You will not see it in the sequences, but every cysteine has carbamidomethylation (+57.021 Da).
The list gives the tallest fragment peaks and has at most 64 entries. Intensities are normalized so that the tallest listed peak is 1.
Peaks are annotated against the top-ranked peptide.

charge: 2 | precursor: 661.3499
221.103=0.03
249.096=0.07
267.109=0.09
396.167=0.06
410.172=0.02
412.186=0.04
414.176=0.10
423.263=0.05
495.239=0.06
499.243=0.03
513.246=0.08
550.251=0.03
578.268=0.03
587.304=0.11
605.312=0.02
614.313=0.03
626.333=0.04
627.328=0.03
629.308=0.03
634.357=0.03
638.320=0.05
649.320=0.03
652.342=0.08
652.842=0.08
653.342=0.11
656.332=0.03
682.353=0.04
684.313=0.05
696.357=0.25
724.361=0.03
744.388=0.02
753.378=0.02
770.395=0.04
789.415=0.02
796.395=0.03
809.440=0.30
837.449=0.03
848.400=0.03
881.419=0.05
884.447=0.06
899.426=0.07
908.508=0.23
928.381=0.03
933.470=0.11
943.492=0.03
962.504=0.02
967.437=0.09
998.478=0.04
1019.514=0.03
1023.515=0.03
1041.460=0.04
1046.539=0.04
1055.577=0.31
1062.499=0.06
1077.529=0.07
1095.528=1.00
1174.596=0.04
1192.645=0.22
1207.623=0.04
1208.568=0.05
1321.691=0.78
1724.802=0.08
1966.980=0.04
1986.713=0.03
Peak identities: b2-18 = 249.096, b2 = 267.109, b3-18 = 396.167, b3 = 414.176, y3 = 423.263, b4-18 = 495.239, b4 = 513.246, b5 = 626.333, parent-18^2 = 652.342, parent-18^2 13C = 652.842, parent-18^2 13C2 = 653.342, y6 = 696.357, y7 = 809.440, b8-18 = 881.419, b8 = 899.426, y8 = 908.508, y9 = 1055.577, b9 = 1062.499, y10 = 1192.645
Possible peptides:
1) EHFVLGSEYLK (0.90)
Mods: none
Elemental formula: C62H92N14O18
Theoretical neutral mass: 1320.6714 Da
Backbone bonds with an ion: 7 of 10
Neutral mass: 1320.685 Da
Order taken from the database: G6-E8, L10-K11

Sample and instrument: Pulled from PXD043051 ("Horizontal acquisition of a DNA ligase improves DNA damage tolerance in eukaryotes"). The sample was obtained from Adineta vaga. Sample details: material: whole animal soluble protein extract. Protease: trypsin. Data acquired on timsTOF Pro.